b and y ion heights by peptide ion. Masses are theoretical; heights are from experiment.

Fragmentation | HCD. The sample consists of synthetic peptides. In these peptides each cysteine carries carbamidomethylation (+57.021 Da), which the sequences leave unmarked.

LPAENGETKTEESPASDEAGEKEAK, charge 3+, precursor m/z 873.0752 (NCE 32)
147.113   10 y(1);
211.144   38 b(2);
218.150   33 y(2);
282.181   20 b(3);
347.193   15 y(3);
411.224   18 b(4);
431.219   6 y(8)++;
475.287   27 y(4);
525.267   11 b(5);
532.249   8 y(10)++;
567.767   7 y(11)++;
585.786   5 b(11)++;
604.330   5 y(5);
616.294   94 y(12)++;
650.307   7 b(12)++;
659.810   24 y(13)++;
661.352   30 y(6);
693.823   18 b(13)++;
711.331   16 b(7);
724.331   6 y(14)++;
732.389   37 y(7);
742.349   7 b(14)++;
812.378   13 b(8);
839.376   6 y(16)++;
861.431   43 y(8);
878.897   12 b(17)++;
903.424   5 y(17)++;
940.473   7 b(9);
943.419   9 b(18)++;
953.947   17 y(18)++;
976.458   35 y(9);
1041.521   6 b(10);
1046.979   17 y(20)++;
1063.490   67 y(10);
1104.001   30 y(21)++;
1134.527   34 y(11);
1168.522   23 y(22)++;
1200.538   12 b(23)++;
1204.041   52 y(23)++;
1231.580   100 y(12);
1252.567   14 y(24)++;
1299.606   7 b(12);
1318.612   29 y(13);
1386.638   13 b(13);
1447.655   10 y(14);
1576.697   5 y(15)

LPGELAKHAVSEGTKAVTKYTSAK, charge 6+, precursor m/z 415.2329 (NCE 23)
147.113   44 y(1);
211.144   13 b(2);
218.150   10 y(2);
285.150   31 y(5)++;
305.182   20 y(3);
339.534   5 b(10)+++;
349.198   10 y(6)++;
397.208   37 b(4);
399.721   13 y(7)++;
406.230   64 y(4);
418.907   70 y(12)+++;
423.745   10 b(8)++;
449.256   18 y(8)++;
459.264   36 b(9)++;
484.774   36 y(9)++;
490.931   100 y(14)+++;
523.954   22 y(15)+++;
547.633   39 y(16)+++;
569.293   44 y(5);
593.320   47 y(17)+++;
597.332   10 b(18)+++;
627.856   23 y(12)++;
692.378   11 y(13)++;
697.388   11 y(6);
697.392   11 y(20)+++;
735.894   27 y(14)++

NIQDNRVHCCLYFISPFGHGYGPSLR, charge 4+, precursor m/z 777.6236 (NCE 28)
175.119   12 y(1);
228.134   31 b(2);
356.193   8 b(3);
371.186   3 b(6)++;
443.730   46 y(8)++;
471.220   4 b(4);
489.249   15 b(8)++;
512.265   1 y(14)+++;
529.309   29 y(5);
545.775   4 y(10)++;
569.265   20 b(9)++;
594.301   60 y(11)++;
637.817   46 y(12)++;
640.966   3 b(15)+++;
649.280   39 b(10)++;
692.373   25 y(6);
694.359   28 y(13)++;
705.822   50 b(11)++;
711.001   6 y(18)+++;
722.340   2 b(17)+++;
741.347   9 b(18)+++;
741.364   9 b(6);
749.394   100 y(7);
756.687   15 y(19)+++;
767.894   50 y(14)++;
787.034   11 b(19)+++;
787.354   66 b(12)++;
806.041   10 b(20)+++;
840.432   37 b(7);
849.425   45 y(15)++;
860.395   6 b(21)+++;
860.888   28 b(13)++;
879.402   4 b(22)+++;
879.758   13 y(22)+++;
886.453   13 y(8);
905.967   10 y(16)++;
917.430   15 b(14)++;
943.474   17 y(9);
960.787   53 y(24)+++;
977.491   19 b(8);
985.983   11 y(17)++;
1065.998   13 y(18)++;
1090.543   8 y(10);
1111.517   7 b(18)++;
1187.596   23 y(11);
1274.628   16 y(12);
1387.712   6 y(13)

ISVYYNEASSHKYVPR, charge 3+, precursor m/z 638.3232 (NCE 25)
175.119   6 y(1);
201.123   22 b(2);
272.172   6 y(2);
300.192   4 b(3);
371.240   3 y(3);
443.748   2 y(7)++;
463.255   2 b(4);
534.303   4 y(4);
587.304   2 y(10)++;
644.326   28 y(11)++;
662.398   3 y(5);
725.857   69 y(12)++;
807.389   100 y(13)++;
856.923   61 y(14)++;
900.439   63 y(15)++

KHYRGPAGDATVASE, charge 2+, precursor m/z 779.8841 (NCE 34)
148.060   68 y(1);
235.092   96 y(2);
266.161   27 b(2);
306.130   12 y(3);
405.198   2 y(4);
405.722   8 b(7)++;
429.224   8 b(3);
434.233   7 b(8)++;
491.746   68 b(9)++;
527.265   94 b(10)++;
577.789   100 b(11)++;
585.326   20 b(4);
627.323   34 b(12)++;
642.347   7 b(5);
662.841   16 b(13)++;
706.357   3 b(14)++

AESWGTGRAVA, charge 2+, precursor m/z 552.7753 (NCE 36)
189.123   1 y(2);
201.087   31 b(2);
260.160   1 y(3);
288.119   7 b(3);
409.219   1 y(8)++;
416.262   1 y(4);
423.199   1 b(8)++;
473.283   11 y(5);
574.331   15 y(6);
631.352   100 y(7);
817.432   23 y(8);
845.390   3 b(8);
904.464   41 y(9);
916.427   3 b(9);
1015.496   2 b(10);
1033.506   1 y(10)

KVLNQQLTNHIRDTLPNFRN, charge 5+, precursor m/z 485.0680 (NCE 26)
133.061   8 y(1);
218.619   6 y(3)++;
228.171   14 b(2);
289.162   16 y(2);
292.182   18 b(5)++;
324.167   88 y(5)++;
341.255   32 b(3);
356.211   6 b(6)++;
436.230   60 y(3);
455.298   15 b(4);
461.581   6 y(11)+++;
499.595   7 y(12)+++;
520.958   3 b(13)+++;
533.278   47 y(13)+++;
550.273   51 y(4);
554.641   42 b(14)+++;
566.797   6 y(9)++;
570.973   100 y(14)+++;
583.356   29 b(5);
588.828   4 b(10)++;
592.336   45 b(15)+++;
613.659   15 y(15)+++;
623.339   7 y(10)++;
647.326   71 y(5);
662.701   3 b(17)+++;
691.868   10 y(11)++;
711.415   7 b(6);
748.889   8 y(12)++;
799.413   8 y(13)++;
831.458   11 b(14)++;
888.000   4 b(15)++

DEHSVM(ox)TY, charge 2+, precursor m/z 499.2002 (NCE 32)
182.081   100 y(1);
245.077   5 b(2);
283.129   63 y(2);
358.139   10 b(6)++;
377.165   4 y(6)++;
382.136   54 b(3);
408.663   6 b(7)++;
430.164   2 y(3);
469.168   68 b(4);
568.236   67 b(5);
715.272   64 b(6);
753.324   2 y(6);
816.319   13 b(7)

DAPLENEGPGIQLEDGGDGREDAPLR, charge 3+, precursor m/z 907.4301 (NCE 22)
175.119   1 y(1);
187.071   6 b(2);
284.124   19 b(3);
385.256   1 y(3);
397.208   13 b(4);
456.293   12 y(4);
457.246   6 y(8)++;
526.251   22 b(5);
543.270   1 y(10)++;
571.320   1 y(5);
571.781   10 y(11)++;
629.295   8 y(12)++;
640.294   9 b(6);
693.816   7 y(13)++;
750.358   10 y(14)++;
769.336   23 b(7);
814.387   26 y(15)++;
826.358   9 b(8);
870.929   5 y(16)++;
899.440   4 y(17)++;
913.485   2 y(8);
947.966   53 y(18)++;
976.477   100 y(19)++;
980.432   1 b(10);
1010.964   1 b(20)++;
1040.998   29 y(20)++;
1075.485   1 b(21)++;
1093.516   4 b(11);
1098.020   62 y(21)++;
1132.999   1 b(22)++;
1142.555   3 y(11);
1162.541   34 y(22)++;
1168.517   2 b(23)++;
1219.083   11 y(23)++;
1221.575   1 b(12);
1267.609   10 y(24)++;
1334.659   1 b(13);
1463.701   1 b(14);
1578.728   1 b(15)

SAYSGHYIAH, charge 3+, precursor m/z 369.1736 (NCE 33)
156.077   100 y(1);
159.076   16 b(2);
227.114   30 y(2);
320.664   17 y(5)++;
340.198   9 y(3);
349.174   8 y(6)++;
392.690   15 y(7)++;
474.222   3 y(8)++;
503.261   19 y(4);
640.320   3 y(5);
697.342   4 y(6);
784.374   6 y(7)

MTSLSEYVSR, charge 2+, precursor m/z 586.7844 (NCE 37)
175.119   100 y(1);
233.095   13 b(2);
262.151   7 y(2);
524.283   19 y(4);
653.325   13 y(5);
740.357   52 y(6);
853.441   19 y(7);
940.473   51 y(8);
1041.521   27 y(9)

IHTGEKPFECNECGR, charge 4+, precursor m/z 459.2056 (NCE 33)
175.119   26 y(1);
196.589   2 y(3)++;
232.140   100 y(2);
251.150   82 b(2);
255.141   2 b(7)+++;
352.198   12 b(3);
382.208   3 b(7)++;
392.171   97 y(3);
409.219   3 b(4);
455.743   14 b(8)++;
520.264   20 b(9)++;
521.214   20 y(4);
538.262   13 b(5);
600.279   7 b(10)++;
635.257   4 y(5);
657.301   5 b(11)++;
666.357   6 b(6);
721.822   2 b(12)++

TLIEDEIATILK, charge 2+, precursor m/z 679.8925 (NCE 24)
147.113   24 y(1);
215.139   96 b(2);
260.197   24 y(2);
328.223   22 b(3);
373.281   12 y(3);
474.329   18 y(4);
545.366   10 y(5);
572.827   38 y(10)++;
658.450   10 y(6);
902.519   44 y(8);
1031.562   99 y(9);
1144.646   100 y(10)

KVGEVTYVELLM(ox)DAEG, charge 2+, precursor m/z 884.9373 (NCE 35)
205.082   28 y(2);
228.171   12 b(2);
276.119   12 y(3);
285.192   4 b(3);
391.146   9 y(4);
414.235   28 b(4);
438.745   11 b(8)++;
503.266   40 b(9)++;
513.303   49 b(5);
538.181   15 y(5);
559.808   28 b(10)++;
614.351   34 b(6);
616.350   9 b(11)++;
651.265   8 y(6);
689.868   3 b(12)++;
747.381   5 b(13)++;
777.414   55 b(7);
876.483   68 b(8);
1005.525   100 b(9);
1118.609   93 b(10);
1231.693   35 b(11)